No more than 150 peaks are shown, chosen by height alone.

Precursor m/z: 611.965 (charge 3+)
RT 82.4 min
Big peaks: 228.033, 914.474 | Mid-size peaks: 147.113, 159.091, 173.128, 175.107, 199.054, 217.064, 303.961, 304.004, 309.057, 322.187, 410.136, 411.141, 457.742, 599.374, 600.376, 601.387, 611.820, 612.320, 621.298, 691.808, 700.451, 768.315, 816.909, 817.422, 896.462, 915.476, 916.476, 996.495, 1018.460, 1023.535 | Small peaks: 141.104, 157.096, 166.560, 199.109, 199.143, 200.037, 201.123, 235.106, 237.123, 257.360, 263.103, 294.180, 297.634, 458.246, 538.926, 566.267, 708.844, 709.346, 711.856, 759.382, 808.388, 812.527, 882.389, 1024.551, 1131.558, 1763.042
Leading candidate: TTNTWVLHLDSEDFR (confidence 0.99)
PTMs: none
Molecular formula: C81H120N22O27
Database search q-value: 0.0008
Protein: Fas apoptotic inhibitory molecule 1 (FAIM, Q0IIF6)
Location: 118-132
Observed mass: 1832.873 Da
Residues whose order the peaks leave open: T1-N3, W5-V6, H8-L9, D10-S11, E12-D13, F14-R15
Marked peaks: 322.187 y2, 566.267 y4, 768.315 y6, 1018.460 y8, 1131.558 y9, 708.844 y11++, 759.382 y12++, 175.107 a2, 159.091 imm W, 709.346 y11++ 13C

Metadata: The sample derives from Bos taurus. Experimental condition: material: hypothalamic arcuate nucleus. The protein sample was treated with trypsin for digestion. Spectra were recorded on Q Exactive HF using HCD fragmentation.